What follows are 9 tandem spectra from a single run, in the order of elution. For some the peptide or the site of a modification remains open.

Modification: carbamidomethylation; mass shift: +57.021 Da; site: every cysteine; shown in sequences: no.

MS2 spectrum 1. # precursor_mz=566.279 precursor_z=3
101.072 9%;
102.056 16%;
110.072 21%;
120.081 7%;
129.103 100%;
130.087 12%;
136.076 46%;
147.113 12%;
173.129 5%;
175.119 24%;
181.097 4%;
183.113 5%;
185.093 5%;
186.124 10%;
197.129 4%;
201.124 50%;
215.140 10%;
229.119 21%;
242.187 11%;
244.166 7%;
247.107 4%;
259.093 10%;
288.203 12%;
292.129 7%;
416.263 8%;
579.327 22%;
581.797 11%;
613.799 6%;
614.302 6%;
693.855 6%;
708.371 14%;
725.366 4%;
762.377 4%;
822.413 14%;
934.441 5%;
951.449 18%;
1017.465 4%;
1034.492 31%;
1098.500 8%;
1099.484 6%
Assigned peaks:
175.12: y1 +R
288.20: y2 +L
416.26: y3 +Q
579.33: y4 +Y
708.37: y5 +E
822.41: y6 +N
951.45: y7 +E
1098.50: y8 +M[+15.9949]
613.80: y9^2 +K
229.12: b2 +VE
1034.49: y8-CH4SO
581.80: y9-CH4SO^2
201.12: a2
242.19: internal LK
259.09: internal EE
292.13: internal YQ
101.07: imm. Q
102.06: imm. E
136.08: imm. Y
614.30: y9^2 13C
Potential peptides:
1) VEELKM[+15.9949]ENEYQLR, probability 99%
Mods: oxidation on M6
Protein: Cilia- and flagella-associated protein 57 (CFAP57, Q96MR6)
Organism: Homo sapiens

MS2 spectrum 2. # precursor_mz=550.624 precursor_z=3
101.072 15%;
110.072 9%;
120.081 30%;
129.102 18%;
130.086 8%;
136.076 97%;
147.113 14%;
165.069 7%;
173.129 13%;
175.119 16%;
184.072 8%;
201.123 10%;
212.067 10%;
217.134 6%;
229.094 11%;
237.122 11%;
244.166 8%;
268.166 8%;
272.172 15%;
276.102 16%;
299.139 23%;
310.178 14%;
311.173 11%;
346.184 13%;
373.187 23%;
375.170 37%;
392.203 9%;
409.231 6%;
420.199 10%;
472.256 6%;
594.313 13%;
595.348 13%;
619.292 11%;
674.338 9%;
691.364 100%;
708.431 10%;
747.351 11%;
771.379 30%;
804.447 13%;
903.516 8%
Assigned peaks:
175.12: y1 +R
272.17: y2 +P
409.23: y3 +H
594.31: y5 +GQ
691.36: y6 +P
346.18: y6^2
804.45: y7 +L
903.52: y8 +V
276.10: b2 +M[+15.9949]Q
375.17: b3 +V
619.29: b5 +PF
747.35: b6 +Q
392.20: y3-NH3
674.34: y6-NH3
311.17: b3-CH4SO
268.17: internal LPG
373.19: internal PFQ
420.20: internal PGQH
472.26: internal QVPF
101.07: imm. Q
110.07: imm. H
120.08: imm. F
Potential peptides:
1) M[+15.9949]QVPFQVLPGQHPR, probability 99%
Mods: oxidation on M1
Protein: Dynein axonemal heavy chain 1 (DNAH1, Q9P2D7)
Organism: Homo sapiens

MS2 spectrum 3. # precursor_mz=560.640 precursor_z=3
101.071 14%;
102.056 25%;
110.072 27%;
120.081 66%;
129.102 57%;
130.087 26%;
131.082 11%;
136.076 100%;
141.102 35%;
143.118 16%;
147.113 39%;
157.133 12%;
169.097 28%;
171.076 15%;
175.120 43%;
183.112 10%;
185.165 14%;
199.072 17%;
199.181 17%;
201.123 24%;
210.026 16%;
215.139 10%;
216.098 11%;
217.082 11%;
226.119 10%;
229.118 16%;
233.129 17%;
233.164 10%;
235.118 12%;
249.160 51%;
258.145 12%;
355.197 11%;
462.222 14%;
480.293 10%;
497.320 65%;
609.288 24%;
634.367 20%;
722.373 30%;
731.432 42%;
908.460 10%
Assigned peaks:
175.12: y1 +R
497.32: y4 +PPK
249.16: y4^2
634.37: y5 +H
731.43: y6 +P
480.29: y4-NH3
141.10: internal PA-CO
169.10: internal PA
201.12: internal LD-CO
229.12: internal LD
235.12: internal PH
102.06: imm. E
110.07: imm. H
120.08: imm. F
136.08: imm. Y
Potential peptides:
1) YLPALDEFPHPPKR, probability 90%
Mods: none
Protein: Gem-associated protein 4 (GEMIN4, P57678)
Organism: Homo sapiens

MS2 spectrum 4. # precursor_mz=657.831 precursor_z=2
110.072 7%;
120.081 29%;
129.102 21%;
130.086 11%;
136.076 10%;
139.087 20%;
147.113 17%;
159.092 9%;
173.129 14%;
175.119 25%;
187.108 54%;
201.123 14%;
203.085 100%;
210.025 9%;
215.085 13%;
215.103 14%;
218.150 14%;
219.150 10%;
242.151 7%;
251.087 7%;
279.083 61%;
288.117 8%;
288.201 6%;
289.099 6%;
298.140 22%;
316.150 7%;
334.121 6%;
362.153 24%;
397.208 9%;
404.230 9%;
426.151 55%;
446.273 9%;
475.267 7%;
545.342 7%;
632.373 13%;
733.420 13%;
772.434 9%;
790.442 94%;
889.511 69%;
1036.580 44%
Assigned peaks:
175.12: y1 +R
288.20: y2 +I
446.27: y4 +GT
545.34: y5 +V
632.37: y6 +S
733.42: y7 +T
790.44: y8 +G
889.51: y9 +V
1036.58: y10 +F
279.08: b2 +M[+15.9949]M
426.15: b3 +F
772.43: y8-H2O
215.09: b2-CH4SO
362.15: b3-CH4SO
251.09: a2
187.11: internal SV
120.08: imm. F
Potential peptides:
1) M[+15.9949]MFVGTSVGTIR, probability 50%
2) MM[+15.9949]FVGTSVGTIR, probability 45%
Same sequence; the site is what is uncertain.
Protein: Cilia- and flagella-associated protein 57 (CFAP57, Q96MR6)
Organism: Homo sapiens

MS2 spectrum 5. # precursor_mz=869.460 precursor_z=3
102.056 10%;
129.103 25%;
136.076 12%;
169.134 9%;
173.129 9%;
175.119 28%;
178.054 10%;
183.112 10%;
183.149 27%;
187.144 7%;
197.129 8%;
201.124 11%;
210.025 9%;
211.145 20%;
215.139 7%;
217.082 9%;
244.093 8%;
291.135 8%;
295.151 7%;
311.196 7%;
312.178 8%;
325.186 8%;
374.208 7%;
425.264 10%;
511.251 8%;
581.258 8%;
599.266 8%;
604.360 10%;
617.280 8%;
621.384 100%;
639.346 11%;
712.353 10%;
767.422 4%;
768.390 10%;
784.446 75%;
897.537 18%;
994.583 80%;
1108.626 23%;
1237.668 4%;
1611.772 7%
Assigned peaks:
175.12: y1 +R
312.18: y2 +H
425.26: y3 +I
621.38: y5 +PV
311.20: y5^2
784.45: y6 +Y
897.54: y7 +I
994.58: y8 +P
1108.63: y9 +N
1237.67: y10 +E
201.12: b2 +LS
617.28: b6
1611.77: b15
295.15: y2-NH3
604.36: y5-NH3
767.42: y6-NH3
183.11: b2-H2O
599.27: b6-H2O
712.35: b7-H2O
173.13: a2
169.13: internal PV-CO
183.15: internal PI-CO
187.14: internal TI-CO
197.13: internal PV
211.15: internal PI
215.14: internal TI
217.08: internal SE
244.09: internal EN
325.19: internal NPI
374.21: internal PIY
511.25: internal PVENA
102.06: imm. E
136.08: imm. Y
Potential peptides:
1) LSEGETIKPVENAENPIYPVIHR with an M+1 precursor, probability 90%
Mods: none
Protein: Adenylate kinase 9 (AK9, Q5TCS8)
Organism: Homo sapiens

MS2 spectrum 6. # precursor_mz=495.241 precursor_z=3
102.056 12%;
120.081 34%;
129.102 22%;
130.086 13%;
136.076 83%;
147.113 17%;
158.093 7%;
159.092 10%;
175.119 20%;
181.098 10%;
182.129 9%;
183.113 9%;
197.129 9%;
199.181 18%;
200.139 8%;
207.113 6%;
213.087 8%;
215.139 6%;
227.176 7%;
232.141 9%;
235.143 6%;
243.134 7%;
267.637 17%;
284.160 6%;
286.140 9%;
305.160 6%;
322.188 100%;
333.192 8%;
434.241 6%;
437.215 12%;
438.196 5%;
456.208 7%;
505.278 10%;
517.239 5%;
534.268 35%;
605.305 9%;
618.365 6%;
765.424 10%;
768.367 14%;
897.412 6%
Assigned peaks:
175.12: y1 +R
322.19: y2 +F
437.22: y3 +D
534.27: y4 +P
267.64: y4^2
605.31: y5 +A
768.37: y6 +Y
897.41: y7 +E
286.14: b3 +LGD
158.09: y1-NH3
305.16: y2-NH3
517.24: y4-NH3
456.21: b5-H2O
197.13: internal TI-H2O
213.09: internal PD
215.14: internal TI
243.13: internal IE
102.06: imm. E
120.08: imm. F
136.08: imm. Y
Potential peptides:
1) LGDSTIEYAPDFR, probability 99%
Mods: none
Protein: Dynein axonemal heavy chain 7 (DNAH7, Q8WXX0)
Organism: Homo sapiens

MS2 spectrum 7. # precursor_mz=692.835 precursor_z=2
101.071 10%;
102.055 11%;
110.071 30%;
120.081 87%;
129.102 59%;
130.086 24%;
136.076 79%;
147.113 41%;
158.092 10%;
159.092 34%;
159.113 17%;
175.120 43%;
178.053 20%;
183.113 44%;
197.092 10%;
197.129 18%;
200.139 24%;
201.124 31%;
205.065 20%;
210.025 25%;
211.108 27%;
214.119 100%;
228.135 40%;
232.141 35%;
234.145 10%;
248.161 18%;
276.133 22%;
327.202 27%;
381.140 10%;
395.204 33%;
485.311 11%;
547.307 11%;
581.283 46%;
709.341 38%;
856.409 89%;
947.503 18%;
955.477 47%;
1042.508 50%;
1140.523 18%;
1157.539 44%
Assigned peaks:
175.12: y1 +R
232.14: y2 +G
395.20: y3 +Y
581.28: y4 +W
709.34: y5 +Q
856.41: y6 +F
955.48: y7 +V
1042.51: y8 +S
1157.54: y9 +N[+0.9840]
228.14: b2 +LN
158.09: y1-NH3
211.11: b2-NH3
200.14: a2
276.13: internal FQ
101.07: imm. Q
120.08: imm. F
136.08: imm. Y
159.09: imm. W
Potential peptides:
1) LNN[+0.9840]SVFQWYGR, probability 99%
Mods: deamidation on N3
Protein: Dynein axonemal heavy chain 7 (DNAH7, Q8WXX0)
Organism: Homo sapiens

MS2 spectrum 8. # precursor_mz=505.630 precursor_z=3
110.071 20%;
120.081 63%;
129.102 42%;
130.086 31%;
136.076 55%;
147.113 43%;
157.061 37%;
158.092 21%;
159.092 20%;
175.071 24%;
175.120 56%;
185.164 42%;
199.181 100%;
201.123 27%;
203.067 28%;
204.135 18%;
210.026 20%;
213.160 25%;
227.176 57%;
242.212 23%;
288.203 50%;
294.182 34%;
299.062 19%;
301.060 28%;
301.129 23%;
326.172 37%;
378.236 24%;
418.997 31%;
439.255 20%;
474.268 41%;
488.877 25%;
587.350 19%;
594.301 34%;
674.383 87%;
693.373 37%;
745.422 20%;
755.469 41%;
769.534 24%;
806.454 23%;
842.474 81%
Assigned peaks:
175.12: y1 +R
288.20: y2 +L
474.27: y4 +GE
587.35: y5 +L
294.18: y5^2
674.38: y6 +S
745.42: y7 +A
842.47: y8 +P
227.18: b2 +LL
158.09: y1-NH3
199.18: a2
Potential peptides:
1) LLVISM[+15.9949]PASLGELR, probability 90%
Mods: oxidation on M6
Protein: Maestro heat-like repeat-containing protein family member 2B (MROH2B, Q7Z745)
Organism: Homo sapiens

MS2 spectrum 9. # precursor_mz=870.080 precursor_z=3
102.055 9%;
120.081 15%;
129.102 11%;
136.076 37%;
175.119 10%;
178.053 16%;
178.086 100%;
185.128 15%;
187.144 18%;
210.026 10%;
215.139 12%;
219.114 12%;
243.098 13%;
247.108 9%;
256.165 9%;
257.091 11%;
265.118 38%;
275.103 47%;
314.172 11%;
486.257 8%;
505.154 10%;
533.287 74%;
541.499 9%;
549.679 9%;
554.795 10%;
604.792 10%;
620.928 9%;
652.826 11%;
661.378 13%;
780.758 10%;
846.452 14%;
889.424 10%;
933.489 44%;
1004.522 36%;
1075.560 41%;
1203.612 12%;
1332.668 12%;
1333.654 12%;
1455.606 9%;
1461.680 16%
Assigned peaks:
175.12: y1 +R
533.29: y4 +PNF
661.38: y5 +K
846.45: y7 +AN
933.49: y8 +S
1004.52: y9 +A
1075.56: y10 +A
1203.61: y11 +Q
1332.67: y12 +E
1461.68: y13 +E
275.10: b2-H2O
505.15: b4-NH3
178.09: a1
265.12: a2
185.13: internal AL
256.17: internal AAL
314.17: internal LAE
102.06: imm. E
120.08: imm. F
136.08: imm. Y
Potential peptides:
1) [+42.0106]-YSNDGAALAELEEQAASANKPNFR, probability 90%
Mods: acetylation on the N-terminus
Protein: A-kinase anchor protein 4 (AKAP4, Q5JQC9)
Organism: Homo sapiens

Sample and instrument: The sample was obtained from Homo sapiens. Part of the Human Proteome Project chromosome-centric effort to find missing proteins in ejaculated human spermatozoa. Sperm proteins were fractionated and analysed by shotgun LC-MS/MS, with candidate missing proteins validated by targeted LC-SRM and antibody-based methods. Recorded for this sample: material: ejaculated spermatozoa. enzyme=trypsin. Dissociation method: HCD.